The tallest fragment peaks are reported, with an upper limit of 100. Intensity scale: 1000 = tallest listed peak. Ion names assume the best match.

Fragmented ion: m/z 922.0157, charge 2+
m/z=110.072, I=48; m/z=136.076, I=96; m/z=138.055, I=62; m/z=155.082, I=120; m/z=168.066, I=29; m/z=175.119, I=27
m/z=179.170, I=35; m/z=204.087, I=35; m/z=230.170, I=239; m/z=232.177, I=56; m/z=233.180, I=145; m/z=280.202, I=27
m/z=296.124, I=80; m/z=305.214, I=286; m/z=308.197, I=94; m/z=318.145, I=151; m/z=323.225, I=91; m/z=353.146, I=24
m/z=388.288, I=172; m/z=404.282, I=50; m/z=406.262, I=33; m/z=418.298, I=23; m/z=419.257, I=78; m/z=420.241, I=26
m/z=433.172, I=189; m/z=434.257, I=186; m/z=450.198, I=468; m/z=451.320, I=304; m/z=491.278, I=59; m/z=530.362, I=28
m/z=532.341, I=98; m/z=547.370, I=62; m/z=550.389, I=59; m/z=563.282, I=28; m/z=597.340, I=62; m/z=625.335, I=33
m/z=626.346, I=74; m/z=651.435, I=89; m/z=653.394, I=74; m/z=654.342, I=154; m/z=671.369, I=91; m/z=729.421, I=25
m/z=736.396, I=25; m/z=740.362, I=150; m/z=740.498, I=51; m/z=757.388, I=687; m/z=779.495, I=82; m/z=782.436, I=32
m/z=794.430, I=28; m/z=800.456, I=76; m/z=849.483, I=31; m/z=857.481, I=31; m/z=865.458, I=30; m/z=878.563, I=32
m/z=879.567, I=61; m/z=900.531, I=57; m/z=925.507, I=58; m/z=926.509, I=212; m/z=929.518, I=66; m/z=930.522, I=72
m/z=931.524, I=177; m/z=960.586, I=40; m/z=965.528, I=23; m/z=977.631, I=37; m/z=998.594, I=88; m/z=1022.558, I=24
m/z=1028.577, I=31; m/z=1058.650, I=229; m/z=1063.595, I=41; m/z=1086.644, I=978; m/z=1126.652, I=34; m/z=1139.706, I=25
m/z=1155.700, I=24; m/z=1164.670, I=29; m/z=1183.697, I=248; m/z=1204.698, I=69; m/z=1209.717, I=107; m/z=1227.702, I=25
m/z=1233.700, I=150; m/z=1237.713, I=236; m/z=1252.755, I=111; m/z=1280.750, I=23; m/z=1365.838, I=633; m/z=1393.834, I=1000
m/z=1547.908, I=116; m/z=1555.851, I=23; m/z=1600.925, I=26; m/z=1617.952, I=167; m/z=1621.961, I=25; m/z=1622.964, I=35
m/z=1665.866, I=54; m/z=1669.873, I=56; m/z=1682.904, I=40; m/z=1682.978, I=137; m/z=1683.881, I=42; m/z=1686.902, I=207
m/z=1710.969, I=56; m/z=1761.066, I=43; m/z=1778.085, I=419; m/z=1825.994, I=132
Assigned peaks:
y2 +YN	296.12
y3 +G	353.15
y4 +P	450.20
y5 +L	563.28
y7 +PP	757.39
b1 +[TMTpro]-E	434.26
b2 +G	491.28
b3 +Y	654.34
b4 +K[TMTpro]	1086.64
b5 +P	1183.70
b6 +P	1280.75
b7 +L	1393.83
b9 +PG	1547.91
b10 +Y	1710.97
y4-NH3	433.17
y7-NH3	740.36
a1	406.26
a3	626.35
a4	1058.65
a5	1155.70
a6	1252.76
a7	1365.84
a10	1682.98
internal-PPL	308.20
internal-PGY	318.15
internal-PPLPGY	625.34
internal-GYK[TMTpro]	653.39
internal-K[TMTpro]PPL	740.50
imm. Y	136.08
cleaved tag	305.21
Ranking:
1. [TMTpro]-EGYK[TMTpro]PPLPGYN (firm)
Modifications: a TMTpro tag on the N-terminus and a TMTpro tag on K4; Formula: C74[13C]14H133N15[15N]4O23; From protein: Cytochrome c oxidase assembly protein COX11, mitochondrial (LOC103048849, A0A9F2WBI0); Protein positions: 235-245; Organism: Python bivittatus

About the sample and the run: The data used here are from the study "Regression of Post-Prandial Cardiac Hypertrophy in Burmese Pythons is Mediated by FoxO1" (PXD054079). Sample organism: Python bivittatus. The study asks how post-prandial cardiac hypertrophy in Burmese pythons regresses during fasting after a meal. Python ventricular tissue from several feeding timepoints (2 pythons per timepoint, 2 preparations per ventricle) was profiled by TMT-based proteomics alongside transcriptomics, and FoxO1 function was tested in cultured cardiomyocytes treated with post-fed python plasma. The sample: material: heart ventricle tissue; mixed: pooled feeding timepoints (TMT multiplex). The peptides come from proteins digested with trypsin. The mass spectrometer was Q Exactive HF-X. Peaks come from MaxQuant's processed lists, in which most multiply charged fragments are given as 1+.